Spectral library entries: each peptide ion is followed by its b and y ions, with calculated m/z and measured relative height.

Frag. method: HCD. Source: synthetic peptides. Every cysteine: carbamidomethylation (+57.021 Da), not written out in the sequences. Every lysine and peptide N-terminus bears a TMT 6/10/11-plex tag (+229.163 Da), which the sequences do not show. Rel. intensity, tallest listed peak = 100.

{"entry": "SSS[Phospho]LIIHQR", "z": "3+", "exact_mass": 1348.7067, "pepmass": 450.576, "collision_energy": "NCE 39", "peak_mz": [666.405, 553.320, 440.236, 404.234, 333.706, 317.202, 303.178, 277.164, 220.622, 175.119], "ab": [14, 85, 100, 7, 2, 14, 37, 11, 44, 41], "label": ["y5", "y4", "y3", "b2", "y5(2+)", "b1", "y2", "y4(2+)", "y3(2+)", "y1"]}

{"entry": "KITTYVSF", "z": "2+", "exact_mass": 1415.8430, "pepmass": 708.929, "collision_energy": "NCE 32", "peak_mz": [1251.771, 1164.739, 1065.671, 902.608, 801.560, 700.512, 626.389, 587.428, 582.873, 533.339, 451.807, 352.187, 253.118, 166.086], "ab": [1, 8, 13, 7, 3, 2, 53, 6, 97, 100, 28, 1, 12, 6], "label": ["b7", "b6", "b5", "b4", "b3", "b2", "b7(2+)", "b1", "b6(2+)", "b5(2+)", "b4(2+)", "y3", "y2", "y1"]}

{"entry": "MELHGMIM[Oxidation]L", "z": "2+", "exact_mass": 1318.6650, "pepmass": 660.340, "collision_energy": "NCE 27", "peak_mz": [1041.542, 928.458, 830.426, 797.418, 740.396, 717.342, 603.337, 594.792, 580.283, 523.262, 521.275, 490.253, 464.733, 399.212, 392.221, 370.702, 279.137], "ab": [18, 19, 2, 6, 17, 3, 8, 100, 5, 1, 60, 4, 43, 25, 16, 3, 28], "label": ["b7", "b6", "y7", "b5", "b4", "y6", "b3", "b8(2+)", "y5", "y4", "b7(2+)", "b2", "b6(2+)", "b5(2+)", "y3", "b4(2+)", "y2"]}

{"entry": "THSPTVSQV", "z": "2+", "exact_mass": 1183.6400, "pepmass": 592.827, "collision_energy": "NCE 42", "peak_mz": [939.510, 852.478, 753.409, 652.362, 555.309, 470.258, 468.277, 426.742, 377.208, 333.177, 331.218, 326.684, 246.145, 118.086], "ab": [3, 7, 24, 3, 100, 4, 56, 4, 52, 3, 22, 19, 6, 5], "label": ["b7", "b6", "b5", "b4", "b3", "b7(2+)", "b2", "b6(2+)", "b5(2+)", "y3", "b1", "b4(2+)", "y2", "y1"]}

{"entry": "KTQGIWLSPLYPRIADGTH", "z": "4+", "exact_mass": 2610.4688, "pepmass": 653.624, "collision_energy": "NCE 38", "peak_mz": [1326.680, 1239.648, 1172.719, 1142.595, 1029.511, 986.640, 873.556, 866.448, 819.474, 791.990, 785.791, 766.784, 686.921, 667.068, 663.844, 643.405, 620.328, 613.294, 586.863, 500.210, 493.824, 437.282, 433.728, 429.173, 408.771, 344.742, 314.146, 294.218, 257.124, 156.077], "ab": [2, 4, 2, 1, 2, 4, 3, 5, 3, 3, 3, 7, 21, 1, 1, 19, 3, 1, 40, 1, 46, 28, 1, 1, 9, 3, 8, 3, 4, 100], "label": ["y12", "y11", "b6", "y10", "y9", "b5", "b4", "y8", "b18(3+)", "b10(2+)", "b17(3+)", "b16(3+)", "b8(2+)", "b13(3+)", "y12(2+)", "b7(2+)", "y11(2+)", "y6", "b6(2+)", "y5", "b5(2+)", "b4(2+)", "y8(2+)", "y4", "b3(2+)", "b2(2+)", "y3", "b1(2+)", "y2", "y1"]}

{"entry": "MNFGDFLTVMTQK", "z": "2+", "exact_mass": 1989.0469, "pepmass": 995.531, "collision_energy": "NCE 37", "peak_mz": [1629.851, 1614.786, 1515.808, 1486.727, 1385.679, 1368.740, 1311.718, 1254.639, 1196.691, 1155.571, 1054.523, 1049.623, 941.439, 936.539, 835.491, 794.370, 736.422, 679.344, 622.322, 605.382, 504.334, 475.254, 376.276, 361.211], "ab": [8, 4, 7, 4, 13, 14, 5, 18, 26, 25, 31, 13, 39, 32, 23, 100, 46, 11, 16, 37, 27, 42, 66, 37], "label": ["y12", "b12", "y11", "b11", "b10", "y10", "y9", "b9", "y8", "b8", "b7", "y7", "b6", "y6", "y5", "b5", "y4", "b4", "b3", "y3", "y2", "b2", "y1", "b1"]}

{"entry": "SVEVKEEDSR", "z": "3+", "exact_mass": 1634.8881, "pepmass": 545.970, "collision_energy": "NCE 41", "peak_mz": [1220.632, 731.396, 687.879, 660.354, 644.382, 630.366, 610.820, 565.845, 546.298, 545.313, 506.221, 501.323, 416.271, 377.178, 317.202, 262.151, 175.119], "ab": [5, 10, 57, 2, 6, 10, 1, 9, 22, 20, 2, 9, 5, 3, 8, 100, 18], "label": ["y8", "b9(2+)", "b8(2+)", "y9(2+)", "b4", "b7(2+)", "y8(2+)", "b6(2+)", "y7(2+)", "b3", "y4", "b5(2+)", "b2", "y3", "b1", "y2", "y1"]}

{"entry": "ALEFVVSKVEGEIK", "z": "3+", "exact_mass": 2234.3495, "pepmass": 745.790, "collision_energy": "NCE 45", "peak_mz": [1446.893, 1347.825, 1260.793, 975.571, 930.548, 911.540, 903.535, 888.539, 874.006, 847.019, 809.484, 804.466, 789.471, 780.974, 773.484, 723.950, 716.452, 690.402, 675.424, 674.416, 666.918, 630.900, 618.402, 543.334, 489.360, 414.291, 376.276, 301.207], "ab": [3, 4, 3, 10, 4, 1, 17, 25, 4, 2, 3, 22, 53, 4, 4, 5, 4, 79, 32, 8, 9, 2, 7, 100, 28, 43, 49, 87], "label": ["y9", "y8", "y7", "b7", "b13(2+)", "y12(2+)", "y6", "b6", "b12(2+)", "y11(2+)", "b11(2+)", "y5", "b5", "b10(2+)", "y10(2+)", "y9(2+)", "b9(2+)", "b4", "y4", "y8(2+)", "b8(2+)", "y7(2+)", "y3", "b3", "y2", "b2", "y1", "b1"]}

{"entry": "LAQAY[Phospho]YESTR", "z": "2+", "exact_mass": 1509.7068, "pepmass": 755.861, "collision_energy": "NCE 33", "peak_mz": [1336.602, 1235.555, 1168.467, 1148.523, 1097.430, 1019.480, 969.371, 898.334, 856.417, 655.305, 613.387, 542.350, 492.241, 414.291, 363.199, 343.254, 328.156, 276.167, 175.119], "ab": [9, 6, 45, 31, 4, 16, 20, 8, 28, 8, 29, 41, 7, 65, 70, 100, 6, 25, 63], "label": ["b9", "b8", "y9", "b7", "y8", "b6", "y7", "y6", "b5", "y5", "b4", "b3", "y4", "b2", "y3", "b1", "y5(2+)", "y2", "y1"]}

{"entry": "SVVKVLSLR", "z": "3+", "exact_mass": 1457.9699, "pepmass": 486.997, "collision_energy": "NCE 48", "peak_mz": [1043.714, 944.645, 872.597, 587.388, 586.394, 571.895, 542.878, 522.361, 515.339, 488.319, 486.336, 436.802, 416.271, 375.235, 317.202, 288.203, 175.119], "ab": [1, 2, 1, 11, 8, 4, 16, 5, 27, 13, 40, 96, 45, 12, 35, 10, 100], "label": ["y7", "y6", "b4", "y5", "b7(2+)", "y8(2+)", "b6(2+)", "y7(2+)", "b3", "y4", "b5(2+)", "b4(2+)", "b2", "y3", "b1", "y2", "y1"]}

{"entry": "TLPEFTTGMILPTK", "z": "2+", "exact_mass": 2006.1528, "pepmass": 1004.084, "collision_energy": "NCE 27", "peak_mz": [1676.949, 1563.865, 1433.791, 1337.770, 1320.707, 1207.623, 1190.702, 1089.654, 1076.583, 1019.561, 988.606, 931.585, 918.513, 838.978, 817.466, 800.544, 782.436, 687.460, 670.397, 574.376, 477.323, 444.302, 376.276, 331.218], "ab": [1, 11, 12, 3, 11, 7, 6, 7, 4, 5, 9, 3, 6, 4, 8, 7, 4, 27, 13, 100, 2, 90, 18, 26], "label": ["y13", "y12", "b11", "y10", "b10", "b9", "y9", "y8", "b8", "b7", "y7", "y6", "b6", "y13(2+)", "b5", "y5", "y12(2+)", "y4", "b4", "y3", "y2", "b2", "y1", "b1"]}

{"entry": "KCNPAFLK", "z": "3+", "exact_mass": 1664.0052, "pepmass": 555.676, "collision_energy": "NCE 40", "peak_mz": [1176.660, 1078.592, 861.502, 804.518, 707.465, 645.376, 636.428, 588.834, 587.428, 515.299, 489.360, 479.781, 431.254, 376.276, 374.233, 294.218], "ab": [3, 7, 9, 23, 9, 7, 25, 16, 4, 31, 27, 12, 47, 100, 9, 8], "label": ["b6", "y7", "b3", "y5", "y4", "b7(2+)", "y3", "b6(2+)", "b1", "b5(2+)", "y2", "b4(2+)", "b3(2+)", "y1", "b2(2+)", "b1(2+)"]}